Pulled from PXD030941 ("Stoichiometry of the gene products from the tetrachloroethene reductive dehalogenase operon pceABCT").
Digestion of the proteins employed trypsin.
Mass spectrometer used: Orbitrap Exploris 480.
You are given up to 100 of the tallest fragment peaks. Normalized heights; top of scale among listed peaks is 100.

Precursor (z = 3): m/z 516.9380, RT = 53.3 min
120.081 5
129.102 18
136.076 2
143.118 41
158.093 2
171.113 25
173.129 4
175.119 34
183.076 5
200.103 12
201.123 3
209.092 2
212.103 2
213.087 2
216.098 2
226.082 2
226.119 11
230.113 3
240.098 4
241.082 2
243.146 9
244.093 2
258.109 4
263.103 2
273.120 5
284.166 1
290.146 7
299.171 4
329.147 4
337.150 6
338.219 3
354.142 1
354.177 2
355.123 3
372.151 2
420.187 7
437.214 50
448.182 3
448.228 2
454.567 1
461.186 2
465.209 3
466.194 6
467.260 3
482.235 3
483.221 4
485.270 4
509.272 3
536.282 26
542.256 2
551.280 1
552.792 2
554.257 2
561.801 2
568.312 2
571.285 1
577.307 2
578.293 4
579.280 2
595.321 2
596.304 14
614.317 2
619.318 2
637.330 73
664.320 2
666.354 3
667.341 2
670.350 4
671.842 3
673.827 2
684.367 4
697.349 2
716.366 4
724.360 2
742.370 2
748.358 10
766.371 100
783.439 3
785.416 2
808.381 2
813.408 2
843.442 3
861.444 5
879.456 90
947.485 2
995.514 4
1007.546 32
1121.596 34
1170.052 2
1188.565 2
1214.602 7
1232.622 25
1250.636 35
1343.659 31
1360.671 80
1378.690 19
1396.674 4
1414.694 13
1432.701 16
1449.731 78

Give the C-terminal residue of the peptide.
R (arginine).

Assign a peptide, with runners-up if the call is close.
VAQENKLETVFDR, probability 0.99

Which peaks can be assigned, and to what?
y6 766.371, y7 879.456, y12 1449.731, y5 637.330, y3 437.214, a2 143.118, y10 1250.636, y9 1121.596, y1 175.119, y8 1007.546, y4 536.282, y10-H2O 1232.622, b2 171.113, y11 1378.690, y12-NH3 1432.701, AQ internal 200.103, y6-H2O 748.358, NK internal 243.146, y3-NH3 420.187, y2 290.146, immonium F 120.081, y7-H2O 861.444, y2-NH3 273.120, y12-H2O++ 716.366, QE internal 258.109, TV-CO internal 173.129, b3 299.171, ENKL internal 485.270, b6 670.350, QE-H2O internal 240.098, b9-H2O 995.514, AQE internal 329.147, b7 783.439, TV internal 201.123, QE-CO internal 230.113, FD internal 263.103, b5 542.256, EN-H2O internal 226.082, QEN internal 372.151, b8-NH3++ 448.228, y1-NH3 158.093, y5-H2O 619.318, EN-CO internal 216.098, EN internal 244.093, y9-NH3++ 552.792, QEN-H2O internal 354.142